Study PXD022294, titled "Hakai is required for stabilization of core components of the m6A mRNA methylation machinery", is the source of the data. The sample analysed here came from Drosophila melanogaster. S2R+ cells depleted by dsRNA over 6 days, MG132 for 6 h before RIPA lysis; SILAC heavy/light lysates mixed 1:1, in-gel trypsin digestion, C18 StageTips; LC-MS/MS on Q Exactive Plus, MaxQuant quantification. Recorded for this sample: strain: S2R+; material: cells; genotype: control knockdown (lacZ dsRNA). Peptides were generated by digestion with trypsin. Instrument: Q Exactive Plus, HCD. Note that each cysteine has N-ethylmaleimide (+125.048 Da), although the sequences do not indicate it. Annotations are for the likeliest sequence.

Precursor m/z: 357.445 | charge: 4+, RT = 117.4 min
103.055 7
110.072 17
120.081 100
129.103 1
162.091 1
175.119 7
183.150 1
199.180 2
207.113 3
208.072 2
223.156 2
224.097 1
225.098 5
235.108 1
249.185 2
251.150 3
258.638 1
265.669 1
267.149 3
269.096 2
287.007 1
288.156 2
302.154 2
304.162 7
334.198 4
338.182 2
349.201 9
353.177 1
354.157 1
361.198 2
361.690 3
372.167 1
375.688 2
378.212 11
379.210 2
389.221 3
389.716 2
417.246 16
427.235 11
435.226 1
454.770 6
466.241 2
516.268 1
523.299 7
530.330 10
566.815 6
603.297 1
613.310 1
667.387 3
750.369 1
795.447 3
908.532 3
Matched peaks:
y1: 175.119
y2: 304.162
y3: 417.246
y4: 530.330
y4^2: 265.669
y5: 667.387
y5^2: 334.198
y6: 795.447
y7: 908.532
y7^2: 454.770
y8^2: 523.299
y8^3: 349.201
y9^2: 566.815
y9^3: 378.212
y10^3: 427.235
y6-18^2: 389.221
y6-17^2: 389.716
a2: 267.149
int. FS-28: 207.113
int. HL-28: 223.156
int. SH: 225.098
int. FS: 235.108
int. HL: 251.150
int. SHL: 338.182
int. FSH-18: 354.157
int. FSH: 372.167
int. HLQ: 379.210
int. SHLQ: 466.241
int. HLQH: 516.268
imm(H): 110.072
imm(F): 120.081
Putative peptide: FFSHLQHLIER
Est. probability: 99%
Mods: none
Chemical formula: C67H99N19O16
Theoretical neutral mass: 1425.7517 Da
Intensity explained: 87%
Bonds covered: 10 of 10
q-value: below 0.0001
Neutral mass: 1425.751 Da